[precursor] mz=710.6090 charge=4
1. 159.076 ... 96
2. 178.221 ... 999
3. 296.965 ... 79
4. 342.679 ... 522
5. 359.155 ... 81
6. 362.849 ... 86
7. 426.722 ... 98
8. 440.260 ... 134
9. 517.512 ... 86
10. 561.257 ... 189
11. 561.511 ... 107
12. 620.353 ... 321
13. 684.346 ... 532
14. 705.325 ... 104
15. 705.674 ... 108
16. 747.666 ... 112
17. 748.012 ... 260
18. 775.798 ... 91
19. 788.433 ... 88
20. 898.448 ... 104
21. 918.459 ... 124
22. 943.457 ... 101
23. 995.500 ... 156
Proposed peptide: SAEAFGK[GG]IVAERPGTNSTGPAPM[Oxidation]APPR (confidence 60%)
Explained peaks:
- y4, 440.260
- y6, 684.346
- y6++, 342.679
- y8++, 426.722
- b2, 159.076
- b4, 359.155
- b8, 918.459
- y6-CH4SO, 620.353
- y8-CH4SO, 788.433

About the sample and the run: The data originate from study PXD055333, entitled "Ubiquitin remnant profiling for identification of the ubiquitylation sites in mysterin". The sample analysed here came from Homo sapiens. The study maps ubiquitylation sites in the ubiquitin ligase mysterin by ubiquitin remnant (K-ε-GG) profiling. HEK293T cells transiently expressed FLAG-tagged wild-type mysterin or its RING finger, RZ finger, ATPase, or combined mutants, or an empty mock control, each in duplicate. The sample: strain: HEK293T; material: cells; genotype: mysterin RZ finger mutant (H4509A) overexpression; extract: K-ε-GG ubiquitin remnant peptide enrichment. Protease for the digest: trypsin. For these measurements the instrument was Orbitrap Fusion Lumos and fragmentation was done by HCD.